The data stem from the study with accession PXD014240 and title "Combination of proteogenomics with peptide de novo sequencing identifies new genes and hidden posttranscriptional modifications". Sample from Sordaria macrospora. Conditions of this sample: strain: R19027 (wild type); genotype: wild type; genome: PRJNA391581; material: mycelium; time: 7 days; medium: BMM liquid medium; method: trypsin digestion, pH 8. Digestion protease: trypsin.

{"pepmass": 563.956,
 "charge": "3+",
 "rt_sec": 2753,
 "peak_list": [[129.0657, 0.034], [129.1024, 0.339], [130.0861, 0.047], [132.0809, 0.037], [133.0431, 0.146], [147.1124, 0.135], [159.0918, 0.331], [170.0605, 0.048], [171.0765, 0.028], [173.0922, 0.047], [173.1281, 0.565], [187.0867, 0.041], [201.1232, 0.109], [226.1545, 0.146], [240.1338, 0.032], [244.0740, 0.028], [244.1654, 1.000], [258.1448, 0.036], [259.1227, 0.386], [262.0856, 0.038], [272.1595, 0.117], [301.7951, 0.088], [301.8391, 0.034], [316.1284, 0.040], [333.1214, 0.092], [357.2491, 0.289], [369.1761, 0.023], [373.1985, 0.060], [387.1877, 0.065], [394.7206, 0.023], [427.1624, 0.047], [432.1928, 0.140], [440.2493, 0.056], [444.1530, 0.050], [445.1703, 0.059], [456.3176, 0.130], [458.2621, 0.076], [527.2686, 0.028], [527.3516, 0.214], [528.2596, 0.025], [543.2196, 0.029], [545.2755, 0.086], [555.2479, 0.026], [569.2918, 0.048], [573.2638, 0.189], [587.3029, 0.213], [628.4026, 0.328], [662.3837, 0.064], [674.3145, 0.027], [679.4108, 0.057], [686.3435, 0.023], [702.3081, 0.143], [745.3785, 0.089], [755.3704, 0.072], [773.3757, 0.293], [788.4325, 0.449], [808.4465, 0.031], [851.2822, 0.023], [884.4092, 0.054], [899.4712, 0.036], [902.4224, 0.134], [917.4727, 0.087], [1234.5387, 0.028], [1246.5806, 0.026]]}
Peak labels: 147.1124 = y1, 244.1654 = y2, 357.2491 = y3, 456.3176 = y4, 527.3516 = y5, 628.4026 = y6, 788.4325 = y7, 394.7206 = y7^2+, 917.4727 = y8, 745.3785 = y12^2+, 201.1232 = b2, 458.2621 = b4, 587.3029 = b5, 773.3757 = b6, 902.4224 = b7, 1234.5387 = b10, 129.1024 = y1-18, 130.0861 = y1-17, 226.1545 = y2-18, 899.4712 = y8-18, 440.2493 = b4-18, 569.2918 = b5-18, 755.3704 = b6-18, 884.4092 = b7-18, 173.1281 = a2, 173.0922 = TA internal, 240.1338 = KE-18 internal, 244.0740 = C[Carbamidomethyl]T-18 internal, 258.1448 = KE internal, 262.0856 = C[Carbamidomethyl]T internal, 272.1595 = TAV internal, 316.1284 = EW internal, 333.1214 = C[Carbamidomethyl]TA internal, 369.1761 = KEE-18 internal, 387.1877 = KEE internal, 427.1624 = EEW-18 internal, 432.1928 = C[Carbamidomethyl]TAV internal, 445.1703 = EEW internal, 573.2638 = KEEW internal, 133.0431 = imm. C(cam), 159.0918 = imm. W
Putative peptide: SLKEEWEC[Carbamidomethyl]TAVLPK (confidence 99%)
Calculated mass: 1688.8444 Da; Matched intensity: 82%; Bonds covered: 11 of 13; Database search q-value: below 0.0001; Precursor neutral mass: 1688.846 Da; Residues whose order the peaks leave open: S1-L2, K3-E4